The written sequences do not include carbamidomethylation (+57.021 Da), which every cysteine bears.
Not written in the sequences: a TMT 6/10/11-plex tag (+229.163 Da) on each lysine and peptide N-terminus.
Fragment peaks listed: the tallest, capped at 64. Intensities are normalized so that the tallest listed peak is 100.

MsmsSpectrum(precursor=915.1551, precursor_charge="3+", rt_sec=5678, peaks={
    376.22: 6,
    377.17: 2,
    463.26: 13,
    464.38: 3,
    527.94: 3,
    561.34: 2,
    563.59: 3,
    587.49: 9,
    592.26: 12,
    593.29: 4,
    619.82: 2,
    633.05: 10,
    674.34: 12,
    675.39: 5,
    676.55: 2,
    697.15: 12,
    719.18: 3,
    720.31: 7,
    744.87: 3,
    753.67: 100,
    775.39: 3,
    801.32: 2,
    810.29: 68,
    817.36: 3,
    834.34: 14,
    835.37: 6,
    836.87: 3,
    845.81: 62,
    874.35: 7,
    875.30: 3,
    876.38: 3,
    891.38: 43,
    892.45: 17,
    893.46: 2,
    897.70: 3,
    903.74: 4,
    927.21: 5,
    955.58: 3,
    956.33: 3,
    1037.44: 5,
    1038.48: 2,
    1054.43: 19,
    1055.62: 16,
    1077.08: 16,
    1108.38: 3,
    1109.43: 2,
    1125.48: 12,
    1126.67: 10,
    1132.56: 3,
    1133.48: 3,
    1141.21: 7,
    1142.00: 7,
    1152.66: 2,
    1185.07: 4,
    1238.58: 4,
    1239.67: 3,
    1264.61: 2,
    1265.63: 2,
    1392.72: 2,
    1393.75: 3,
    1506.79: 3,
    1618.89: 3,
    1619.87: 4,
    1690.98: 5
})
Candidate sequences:
1. FLAITTDCLQILAYGNQESK | 45%
2. FLAITTDCLQLLAYGNQESK | 45%
Neutral mass: 2742.443 Da
Marked peaks (top candidate): 753.67 [b11++], 810.29 [b12++], 845.81 [b13++], 891.38 [y6+], 1054.43 [y7+], 892.45 [y6+ iso1], 834.34 [y5+], 463.26 [y2+], 674.34 [b4+], 1125.48 [y8+], 697.15 [b10++], 592.26 [y3+], 1126.67 [y8+ iso1], 633.05 [b9++], 720.31 [y4+], 874.35 [y6-NH3+], 1141.21 [b18++], 835.37 [y5+ iso1], 376.22 [y1+], 675.39 [b4+ iso1], 1037.44 [y7-NH3+], 593.29 [y3+ iso1], 1238.58 [y9+], 775.39 [b5+], 464.38 [y2+ iso1], 1239.67 [y9+ iso1], 875.30 [y6-NH3+ iso1], 955.58 [b15++], 817.36 [y5-NH3+], 1618.89 [b12+], 1392.72 [b10+], 1264.61 [b9+], 561.34 [b3+], 619.82 [y9++], 1038.48 [y7-NH3+ iso1], 1265.63 [b9+ iso1], 377.17 [b1+]

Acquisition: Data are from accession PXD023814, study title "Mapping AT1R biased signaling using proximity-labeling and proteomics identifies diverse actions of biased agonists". Origin (species): Homo sapiens. Recorded for this sample: material: cells (streptavidin-enriched proximity-labeled proteins); genotype: doxycycline-inducible AT1R-APEX overexpression; extract: biotin-streptavidin enrichment; method: TMT multiplexed labeling, Orbitrap. The digestion used trypsin. Frag. method: CID. Fragment tolerance: 0.5 m/z.